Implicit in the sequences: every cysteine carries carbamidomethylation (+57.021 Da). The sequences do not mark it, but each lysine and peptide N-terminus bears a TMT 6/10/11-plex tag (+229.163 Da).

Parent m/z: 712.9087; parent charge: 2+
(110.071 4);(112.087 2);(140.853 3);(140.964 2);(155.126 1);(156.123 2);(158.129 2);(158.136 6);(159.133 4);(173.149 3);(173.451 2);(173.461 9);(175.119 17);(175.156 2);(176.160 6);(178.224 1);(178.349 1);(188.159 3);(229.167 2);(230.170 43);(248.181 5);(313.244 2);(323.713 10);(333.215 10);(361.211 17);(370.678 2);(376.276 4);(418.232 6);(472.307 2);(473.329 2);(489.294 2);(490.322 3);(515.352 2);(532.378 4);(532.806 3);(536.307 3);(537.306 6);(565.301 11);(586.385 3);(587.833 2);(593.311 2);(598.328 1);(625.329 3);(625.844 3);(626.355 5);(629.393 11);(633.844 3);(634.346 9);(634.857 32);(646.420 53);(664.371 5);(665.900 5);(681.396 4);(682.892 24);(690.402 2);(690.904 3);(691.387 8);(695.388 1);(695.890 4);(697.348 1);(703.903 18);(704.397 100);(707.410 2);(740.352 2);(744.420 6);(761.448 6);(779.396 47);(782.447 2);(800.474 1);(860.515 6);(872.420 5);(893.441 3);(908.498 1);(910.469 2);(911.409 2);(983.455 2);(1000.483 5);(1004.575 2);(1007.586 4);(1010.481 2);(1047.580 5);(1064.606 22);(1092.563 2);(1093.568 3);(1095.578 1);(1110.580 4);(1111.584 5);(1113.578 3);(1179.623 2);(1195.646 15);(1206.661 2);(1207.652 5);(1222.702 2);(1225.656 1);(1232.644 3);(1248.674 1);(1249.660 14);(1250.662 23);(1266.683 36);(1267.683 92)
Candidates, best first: {"MGFVDNKR": "confident"}
Formula: C57[13C]8H107N15[15N]2O16S
Precursor mass error: +1.2 ppm
Share of listed intensity explained: 48%
Bonds covered: 7 of 7
Organism: Homo sapiens
Precursor neutral mass: 1423.803 Da
Residues the ladder does not order: none
Ion assignments: 112.087 is imm(R-NH3) | 175.119 is y1 | 230.170 is intact tag | 333.215 is a1 | 361.211 is b1 | 418.232 is b2 | 472.307 is internal NK | 515.352 is y2-NH3 | 532.378 is y2 | 532.806 is y7 2+ | 537.306 is a3 | 565.301 is b3 | 629.393 is y3-NH3 | 646.420 is y3 | 664.371 is b4 | 703.903 is prec-H2O 2+ | 704.397 is prec-NH3 2+ | 744.420 is y4-NH3 | 761.448 is y4 | 779.396 is b5 | 860.515 is y5 | 893.441 is b6 | 1007.586 is y6 | 1047.580 is y7-NH3 | 1064.606 is y7

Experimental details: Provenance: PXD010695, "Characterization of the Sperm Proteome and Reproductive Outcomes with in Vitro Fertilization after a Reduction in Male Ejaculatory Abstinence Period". The sample was taken from Homo sapiens. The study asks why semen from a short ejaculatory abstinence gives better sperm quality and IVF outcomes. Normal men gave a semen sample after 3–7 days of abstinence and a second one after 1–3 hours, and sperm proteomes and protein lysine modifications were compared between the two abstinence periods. Digestion was done with trypsin. Instrument: Orbitrap Fusion; fragmentation: HCD.